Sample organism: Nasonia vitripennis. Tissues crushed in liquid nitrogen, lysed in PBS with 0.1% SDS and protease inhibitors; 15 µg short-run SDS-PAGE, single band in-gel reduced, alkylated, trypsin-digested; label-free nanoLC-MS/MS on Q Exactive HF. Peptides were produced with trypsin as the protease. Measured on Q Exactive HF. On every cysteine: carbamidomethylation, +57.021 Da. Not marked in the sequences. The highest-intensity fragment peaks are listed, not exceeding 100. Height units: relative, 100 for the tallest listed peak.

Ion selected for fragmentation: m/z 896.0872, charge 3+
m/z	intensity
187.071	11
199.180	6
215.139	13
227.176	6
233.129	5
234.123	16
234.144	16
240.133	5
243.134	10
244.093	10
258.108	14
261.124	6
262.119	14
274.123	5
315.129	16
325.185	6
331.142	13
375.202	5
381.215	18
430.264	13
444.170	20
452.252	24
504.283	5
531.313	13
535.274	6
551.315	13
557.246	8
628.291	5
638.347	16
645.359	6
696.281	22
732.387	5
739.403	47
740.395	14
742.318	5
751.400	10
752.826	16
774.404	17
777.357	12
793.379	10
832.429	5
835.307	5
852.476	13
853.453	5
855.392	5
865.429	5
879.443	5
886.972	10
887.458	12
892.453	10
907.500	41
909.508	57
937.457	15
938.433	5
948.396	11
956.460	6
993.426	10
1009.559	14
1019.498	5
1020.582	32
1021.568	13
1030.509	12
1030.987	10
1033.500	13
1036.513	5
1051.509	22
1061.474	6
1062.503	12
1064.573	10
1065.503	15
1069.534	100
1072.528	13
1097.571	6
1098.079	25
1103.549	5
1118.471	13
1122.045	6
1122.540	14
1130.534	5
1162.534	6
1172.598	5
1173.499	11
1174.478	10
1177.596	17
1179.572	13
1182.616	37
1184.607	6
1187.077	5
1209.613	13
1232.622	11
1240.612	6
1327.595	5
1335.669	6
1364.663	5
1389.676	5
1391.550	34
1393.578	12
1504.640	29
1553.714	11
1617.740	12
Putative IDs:
1. ADQELAM[Oxidation]YSHDNIICGITSVAFSK 0.99
Modifications: oxidation on M7 | Precursor error: -0.6 ppm | Matched intensity: 52% | Backbone bonds with an ion: 17 of 23 | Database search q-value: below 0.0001 | Neutral mass: 2685.240 Da | Residues whose order the peaks leave open: A1-D2, Y8-N12, S23-K24
What each peak is: 234.144 -> y2; 381.215 -> y3; 452.252 -> y4; 551.315 -> y5; 638.347 -> y6; 739.403 -> y7; 852.476 -> y8; 909.508 -> y9; 1069.534 -> y10; 535.274 -> y10++; 1182.616 -> y11; 956.460 -> y17++; 1065.503 -> y19++; 1122.045 -> y20++; 187.071 -> b2; 315.129 -> b3; 444.170 -> b4; 557.246 -> b5; 628.291 -> b6; 1391.550 -> b12; 696.281 -> b12++; 1504.640 -> b13; 752.826 -> b13++; 1617.740 -> b14; 1051.509 -> y10-H2O; 1033.500 -> y19-CH4SO++; 1553.714 -> b14-CH4SO; 199.180 -> II-CO internal; 215.139 -> IT internal; 227.176 -> II internal; 243.134 -> EL internal; 244.093 -> DQ internal; 258.108 -> QE internal; 274.123 -> IC internal; 331.142 -> ICG internal; 1122.540 -> y20++ isotope